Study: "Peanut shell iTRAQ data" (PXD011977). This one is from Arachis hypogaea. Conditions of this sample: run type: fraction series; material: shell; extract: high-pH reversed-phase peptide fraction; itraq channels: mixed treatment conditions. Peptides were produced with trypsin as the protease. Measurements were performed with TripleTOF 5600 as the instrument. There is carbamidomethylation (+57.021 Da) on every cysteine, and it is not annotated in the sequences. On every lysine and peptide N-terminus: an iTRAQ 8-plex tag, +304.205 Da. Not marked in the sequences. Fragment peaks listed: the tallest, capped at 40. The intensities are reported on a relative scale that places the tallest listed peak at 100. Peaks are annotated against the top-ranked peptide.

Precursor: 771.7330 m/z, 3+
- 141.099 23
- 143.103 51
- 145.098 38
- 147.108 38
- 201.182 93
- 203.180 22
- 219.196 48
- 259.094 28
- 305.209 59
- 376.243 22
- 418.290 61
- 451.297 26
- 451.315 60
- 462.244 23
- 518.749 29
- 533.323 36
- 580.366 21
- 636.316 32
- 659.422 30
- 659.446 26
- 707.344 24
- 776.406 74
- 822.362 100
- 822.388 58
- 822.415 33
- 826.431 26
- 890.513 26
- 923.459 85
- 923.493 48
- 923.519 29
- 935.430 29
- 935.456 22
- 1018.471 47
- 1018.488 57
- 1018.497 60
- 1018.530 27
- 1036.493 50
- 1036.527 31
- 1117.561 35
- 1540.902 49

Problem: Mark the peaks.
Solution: 451.315 y1, 580.366 y2, 826.431 y4, 923.493 y5, 462.244 y5²⁺, 636.316 b3, 707.344 b4, 822.388 b5, 935.456 b6, 1036.493 b7, 1018.497 b7-H2O, 1117.561 b8-H2O

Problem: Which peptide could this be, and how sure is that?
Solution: ESDADITVAALPMDEK, 99%

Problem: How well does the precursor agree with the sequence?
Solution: The calculated m/z is 771.7416, so the error is -11.2 ppm.

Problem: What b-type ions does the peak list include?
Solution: b3, b4, b5, b6 and b7.